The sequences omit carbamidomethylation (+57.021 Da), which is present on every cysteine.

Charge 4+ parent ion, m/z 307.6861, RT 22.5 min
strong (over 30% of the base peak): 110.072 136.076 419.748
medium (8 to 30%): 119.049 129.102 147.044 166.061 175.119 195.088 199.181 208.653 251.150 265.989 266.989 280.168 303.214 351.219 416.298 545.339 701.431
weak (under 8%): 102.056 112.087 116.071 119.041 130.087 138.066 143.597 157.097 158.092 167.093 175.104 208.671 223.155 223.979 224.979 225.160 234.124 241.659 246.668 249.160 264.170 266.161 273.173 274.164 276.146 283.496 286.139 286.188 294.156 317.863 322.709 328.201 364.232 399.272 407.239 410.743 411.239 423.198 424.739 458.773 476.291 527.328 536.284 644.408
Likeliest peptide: YIIHGVELKR (secure)
Modifications: none
Formula: C57H94N16O14
Calculated monoisotopic mass: 1226.7135 Da
Matched intensity: 79%
Bond coverage: 8 of 9
Order not fixed by the main ion series: Y1-I2
Fragment matches:
* 102.06 = immonium E
* 110.07 = immonium H
* 112.09 = immonium R-NH3
* 129.10 = int(GV-CO)
* 136.08 = immonium Y
* 143.60 = y2-NH3^2+
* 157.10 = int(GV)
* 158.09 = y1-NH3
* 167.09 = int(HG-CO)
* 175.12 = y1
* 195.09 = int(HG)
* 208.65 = y3^2+
* 223.16 = int(IH-CO)
* 249.16 = a2
* 251.15 = int(IH)
* 264.17 = y4-H2O^2+
* 273.17 = y4^2+
* 280.17 = y7^3+
* 286.14 = int(GVE)
* 286.19 = y2-NH3
* 294.16 = int(HGV)
* 303.21 = y2
* 317.86 = y8^3+
* 322.71 = y5^2+
* 351.22 = y6^2+
* 364.23 = int(IIH)
* 399.27 = y3-NH3
* 407.24 = int(IHGV)
* 410.74 = y7-H2O^2+
* 411.24 = y7-NH3^2+
* 416.30 = y3
* 419.75 = y7^2+
* 423.20 = int(HGVE)
* 476.29 = y8^2+
* 527.33 = y4-H2O
* 545.34 = y4
* 644.41 = y5
* 701.43 = y6

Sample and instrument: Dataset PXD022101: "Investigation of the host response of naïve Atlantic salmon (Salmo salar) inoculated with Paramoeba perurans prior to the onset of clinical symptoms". The biological material was derived from Salmo salar. Recorded for this sample: material: blood serum. Proteins were subjected to digestion with trypsin. Tandem mass spectra were obtained on Q Exactive by means of HCD fragmentation.